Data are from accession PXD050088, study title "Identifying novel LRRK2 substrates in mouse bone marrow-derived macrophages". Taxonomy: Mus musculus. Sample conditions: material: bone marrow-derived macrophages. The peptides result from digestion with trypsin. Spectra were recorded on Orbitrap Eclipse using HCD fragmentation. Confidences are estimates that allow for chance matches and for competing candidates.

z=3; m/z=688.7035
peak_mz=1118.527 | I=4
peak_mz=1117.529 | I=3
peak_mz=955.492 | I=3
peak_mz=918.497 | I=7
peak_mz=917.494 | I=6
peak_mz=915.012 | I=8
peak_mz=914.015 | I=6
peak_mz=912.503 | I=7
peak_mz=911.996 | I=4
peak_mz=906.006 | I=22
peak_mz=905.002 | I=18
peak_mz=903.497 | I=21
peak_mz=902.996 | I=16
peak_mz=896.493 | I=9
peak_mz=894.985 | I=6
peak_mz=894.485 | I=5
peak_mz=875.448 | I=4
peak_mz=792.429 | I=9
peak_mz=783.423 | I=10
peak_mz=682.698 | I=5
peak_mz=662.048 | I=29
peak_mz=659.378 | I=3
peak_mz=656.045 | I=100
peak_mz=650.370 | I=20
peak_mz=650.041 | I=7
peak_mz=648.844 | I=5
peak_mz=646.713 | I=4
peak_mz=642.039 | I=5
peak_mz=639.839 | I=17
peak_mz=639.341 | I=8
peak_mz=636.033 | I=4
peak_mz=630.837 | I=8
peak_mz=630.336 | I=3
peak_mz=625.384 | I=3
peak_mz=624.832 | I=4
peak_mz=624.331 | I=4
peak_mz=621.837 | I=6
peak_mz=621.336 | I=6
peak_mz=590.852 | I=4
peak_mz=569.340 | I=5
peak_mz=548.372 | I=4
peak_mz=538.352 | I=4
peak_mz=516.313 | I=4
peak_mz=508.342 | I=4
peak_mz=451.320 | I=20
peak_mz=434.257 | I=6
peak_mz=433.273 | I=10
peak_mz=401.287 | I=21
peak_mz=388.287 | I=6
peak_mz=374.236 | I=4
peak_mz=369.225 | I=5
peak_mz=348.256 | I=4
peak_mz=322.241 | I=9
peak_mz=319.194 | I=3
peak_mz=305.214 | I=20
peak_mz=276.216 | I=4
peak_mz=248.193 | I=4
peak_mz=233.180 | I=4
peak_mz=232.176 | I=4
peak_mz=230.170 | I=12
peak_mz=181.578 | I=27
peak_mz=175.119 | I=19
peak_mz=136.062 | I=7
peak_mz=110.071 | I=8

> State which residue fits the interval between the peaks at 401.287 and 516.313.
A gap of 115.026 fits aspartate (D), residue mass 115.027.

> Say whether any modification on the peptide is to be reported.
Yep: a TMTpro tag on the N-terminus, phosphorylation on S3 and a TMTpro tag on K4.

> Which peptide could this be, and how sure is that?
[TMTpro]-ERS[Phospho]K[TMTpro]TEEDILR - high, 95%

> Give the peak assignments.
{"175.12": "y1", "305.21": "cleaved tag", "401.29": "y3", "434.26": "b1", "516.31": "y4", "656.05": "p-H3PO4 3+", "659.38": "b3-H3PO4", "682.70": "p-H2O 3+", "783.42": "b8-H3PO4 2+", "875.45": "y7"}

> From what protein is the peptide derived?
AP1AR (Ap1ar, E9PYF7), residues 221 to 231.

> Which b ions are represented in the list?
b1.

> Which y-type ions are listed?
y1, y3, y4 and y7.